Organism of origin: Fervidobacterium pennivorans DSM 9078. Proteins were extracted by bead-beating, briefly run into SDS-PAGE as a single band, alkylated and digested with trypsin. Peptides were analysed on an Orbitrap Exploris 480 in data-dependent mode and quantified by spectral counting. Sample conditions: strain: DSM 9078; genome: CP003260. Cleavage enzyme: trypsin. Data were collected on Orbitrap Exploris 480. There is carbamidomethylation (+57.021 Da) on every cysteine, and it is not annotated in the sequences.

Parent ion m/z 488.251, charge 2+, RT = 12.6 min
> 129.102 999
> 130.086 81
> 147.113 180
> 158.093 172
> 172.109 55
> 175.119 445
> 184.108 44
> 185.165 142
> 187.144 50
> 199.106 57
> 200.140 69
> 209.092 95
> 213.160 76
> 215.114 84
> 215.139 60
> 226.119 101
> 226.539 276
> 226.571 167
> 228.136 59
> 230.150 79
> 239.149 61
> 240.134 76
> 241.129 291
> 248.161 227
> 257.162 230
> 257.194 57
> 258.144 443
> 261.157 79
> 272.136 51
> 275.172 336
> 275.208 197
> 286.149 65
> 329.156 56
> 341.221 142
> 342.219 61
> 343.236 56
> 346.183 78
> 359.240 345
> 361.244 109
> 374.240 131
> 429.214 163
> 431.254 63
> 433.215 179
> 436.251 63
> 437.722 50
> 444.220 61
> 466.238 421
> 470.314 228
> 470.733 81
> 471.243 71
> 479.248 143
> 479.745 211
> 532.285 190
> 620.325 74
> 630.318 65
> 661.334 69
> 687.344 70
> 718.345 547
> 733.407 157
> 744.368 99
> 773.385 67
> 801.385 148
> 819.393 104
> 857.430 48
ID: TRGEVSGGGR - 0.99
Modified residues: none
Molecular formula: C37H66N16O15
Calculated monoisotopic mass: 974.4894 Da
Share of listed intensity explained: 34%
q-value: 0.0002
Protein: Large ribosomal subunit protein uL4 (rplD, H9UD96)
Protein positions: 53-62
Residues the ladder does not order: none
Assigned peaks:
y1-NH3: 158.093
y1: 175.119
y2-NH3: 215.114
b2-NH3: 241.129
y3-NH3: 272.136
y4-NH3: 329.156
y4: 346.183
y9-NH3^2+: 429.214
y5: 433.215
y9^2+: 437.722
b4: 444.220
prec-H2O^2+: 479.248
prec-NH3^2+: 479.745
y6: 532.285
b6: 630.318
y7: 661.334
b7: 687.344
y8: 718.345
b8: 744.368
a9: 773.385
b9: 801.385
y9-NH3: 857.430